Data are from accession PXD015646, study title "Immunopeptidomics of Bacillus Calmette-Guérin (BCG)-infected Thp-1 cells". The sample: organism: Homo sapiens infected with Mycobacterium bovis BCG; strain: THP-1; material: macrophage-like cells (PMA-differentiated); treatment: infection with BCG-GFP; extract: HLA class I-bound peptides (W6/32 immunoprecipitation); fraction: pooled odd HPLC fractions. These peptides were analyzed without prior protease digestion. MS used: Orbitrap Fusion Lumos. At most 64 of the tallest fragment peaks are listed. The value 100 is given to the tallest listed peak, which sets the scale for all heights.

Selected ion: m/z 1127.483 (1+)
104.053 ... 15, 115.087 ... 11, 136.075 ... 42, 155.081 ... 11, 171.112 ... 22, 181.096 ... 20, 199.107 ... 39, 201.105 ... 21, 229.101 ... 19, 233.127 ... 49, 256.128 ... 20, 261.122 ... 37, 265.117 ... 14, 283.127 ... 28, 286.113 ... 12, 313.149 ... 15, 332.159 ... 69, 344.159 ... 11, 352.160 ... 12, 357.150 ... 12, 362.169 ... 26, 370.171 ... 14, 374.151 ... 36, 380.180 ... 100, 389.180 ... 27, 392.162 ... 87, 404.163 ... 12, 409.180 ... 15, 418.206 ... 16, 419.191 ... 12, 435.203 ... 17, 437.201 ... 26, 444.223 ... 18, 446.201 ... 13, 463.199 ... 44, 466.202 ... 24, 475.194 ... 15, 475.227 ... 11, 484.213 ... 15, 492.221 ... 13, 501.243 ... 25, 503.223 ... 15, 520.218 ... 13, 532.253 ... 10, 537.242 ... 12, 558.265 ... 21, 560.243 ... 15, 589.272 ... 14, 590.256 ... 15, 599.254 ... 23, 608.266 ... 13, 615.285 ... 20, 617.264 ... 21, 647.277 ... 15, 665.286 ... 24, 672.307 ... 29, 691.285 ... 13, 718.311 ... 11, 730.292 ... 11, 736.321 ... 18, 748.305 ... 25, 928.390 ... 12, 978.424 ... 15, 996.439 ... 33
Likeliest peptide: MPYAGGGGGPTY (99%)
Modified residues: none | Bond coverage: 8 of 11 | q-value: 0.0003 | Neutral mass: 1126.476 Da | Order not shown by the fragments: T11-Y12
Annotation: 380.180 is y3, 392.162 is b3, 332.159 is internal-PYA, 233.127 is internal-PY-CO, 463.199 is b4, 136.075 is imm Y, 199.107 is internal-PT, 261.122 is internal-PY, 996.439 is y11, 283.127 is y2, 389.180 is internal-PYAG, 362.169 is y3-H2O, 437.201 is y4, 748.305 is b9, 665.286 is y8, 171.112 is internal-PT-CO, 201.105 is a2, 256.128 is internal-GPT, 181.096 is internal-PT-H2O, 229.101 is b2, 736.321 is y9, 435.203 is a4, 503.223 is internal-PYAGGG, 978.424 is y11-H2O, 104.053 is imm M, 647.277 is y8-H2O, 313.149 is internal-GGPT, 590.256 is y7-H2O, 265.117 is y2-H2O, 691.285 is b8, 608.266 is y7, 492.221 is a5, 446.201 is internal-PYAGG, 520.218 is b5, 419.191 is y4-H2O, 928.390 is b11-H2O, 718.311 is y9-H2O, 730.292 is b9-H2O, 155.081 is internal-GP